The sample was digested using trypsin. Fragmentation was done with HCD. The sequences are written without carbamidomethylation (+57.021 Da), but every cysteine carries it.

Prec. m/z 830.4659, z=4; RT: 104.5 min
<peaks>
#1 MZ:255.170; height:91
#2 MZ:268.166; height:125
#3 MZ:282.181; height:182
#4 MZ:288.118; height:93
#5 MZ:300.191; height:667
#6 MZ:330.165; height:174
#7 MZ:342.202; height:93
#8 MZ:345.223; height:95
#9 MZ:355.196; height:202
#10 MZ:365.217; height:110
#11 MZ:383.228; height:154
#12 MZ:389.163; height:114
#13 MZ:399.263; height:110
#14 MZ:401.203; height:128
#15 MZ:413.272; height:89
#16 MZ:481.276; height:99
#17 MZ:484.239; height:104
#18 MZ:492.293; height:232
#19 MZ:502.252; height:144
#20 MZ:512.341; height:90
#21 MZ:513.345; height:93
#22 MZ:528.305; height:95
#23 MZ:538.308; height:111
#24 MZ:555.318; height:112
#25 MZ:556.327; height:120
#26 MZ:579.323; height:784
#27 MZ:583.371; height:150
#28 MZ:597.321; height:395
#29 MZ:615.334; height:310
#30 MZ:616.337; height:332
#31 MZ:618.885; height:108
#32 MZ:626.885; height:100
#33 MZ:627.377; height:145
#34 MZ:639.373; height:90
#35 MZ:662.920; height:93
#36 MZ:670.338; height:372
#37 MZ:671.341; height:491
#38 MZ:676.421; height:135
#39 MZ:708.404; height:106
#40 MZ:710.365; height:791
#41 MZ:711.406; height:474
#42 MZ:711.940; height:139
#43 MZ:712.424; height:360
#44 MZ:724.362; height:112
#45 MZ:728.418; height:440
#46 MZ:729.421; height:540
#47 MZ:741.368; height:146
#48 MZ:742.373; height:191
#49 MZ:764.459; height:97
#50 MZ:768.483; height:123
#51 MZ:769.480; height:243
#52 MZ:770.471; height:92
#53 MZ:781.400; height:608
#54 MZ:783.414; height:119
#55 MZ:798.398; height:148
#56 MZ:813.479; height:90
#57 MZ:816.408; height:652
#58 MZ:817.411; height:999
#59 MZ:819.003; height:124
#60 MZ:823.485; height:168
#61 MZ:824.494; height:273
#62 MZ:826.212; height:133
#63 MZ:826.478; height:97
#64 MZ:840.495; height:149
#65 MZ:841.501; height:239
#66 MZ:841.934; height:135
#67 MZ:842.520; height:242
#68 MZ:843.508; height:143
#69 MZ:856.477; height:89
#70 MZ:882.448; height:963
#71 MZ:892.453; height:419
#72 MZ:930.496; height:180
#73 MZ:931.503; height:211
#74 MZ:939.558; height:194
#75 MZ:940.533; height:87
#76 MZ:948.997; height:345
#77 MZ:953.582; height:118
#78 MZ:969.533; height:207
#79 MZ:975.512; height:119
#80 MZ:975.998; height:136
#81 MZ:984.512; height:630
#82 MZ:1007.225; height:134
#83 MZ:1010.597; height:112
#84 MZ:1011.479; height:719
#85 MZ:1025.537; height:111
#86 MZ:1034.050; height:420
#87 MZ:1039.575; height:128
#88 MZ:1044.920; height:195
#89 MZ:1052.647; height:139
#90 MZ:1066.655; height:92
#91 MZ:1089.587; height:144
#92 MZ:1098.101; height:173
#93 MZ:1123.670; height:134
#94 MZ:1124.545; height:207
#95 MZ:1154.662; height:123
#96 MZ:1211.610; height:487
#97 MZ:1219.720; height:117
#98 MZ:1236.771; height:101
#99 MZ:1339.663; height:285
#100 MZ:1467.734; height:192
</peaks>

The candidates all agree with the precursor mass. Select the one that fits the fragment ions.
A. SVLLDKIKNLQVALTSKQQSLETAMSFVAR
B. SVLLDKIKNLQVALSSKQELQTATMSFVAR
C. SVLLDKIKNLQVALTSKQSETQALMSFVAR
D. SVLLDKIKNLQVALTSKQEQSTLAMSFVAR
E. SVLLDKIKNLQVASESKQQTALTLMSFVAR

A = SVLLDKIKNLQVALTSKQQSLETAMSFVAR. Matched b and y ions stand at 28 for A, 21 for B, 24 for C, 25 for D and 17 for E.

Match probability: 99%
Annotated peaks: y3 345.223 | y4 492.293 | y5 579.323 | y6 710.365 | y7 781.400 | y8 882.448 | y9 1011.479 | y11 1211.610 | y12 1339.663 | y12++ 670.338 | y13 1467.734 | y15++ 841.934 | y16++ 892.453 | y17++ 948.997 | y18++ 984.512 | y19++ 1034.050 | y26+++ 969.533 | y27+++ 1007.225 | y28+++ 1044.920 | b3 300.191 | b4 413.272 | b5 528.305 | b7 769.480 | b11++ 626.885 | b12++ 676.421 | b13++ 711.940 | b14++ 768.483 | b15++ 819.003 | y18-H2O++ 975.512 | y18-NH3++ 975.998 | y19-NH3++ 1025.537 | b3-H2O 282.181 | b6-NH3 639.373 | precursor-NH3++++ 826.212 | internal SLE 330.165 | internal LLD 342.202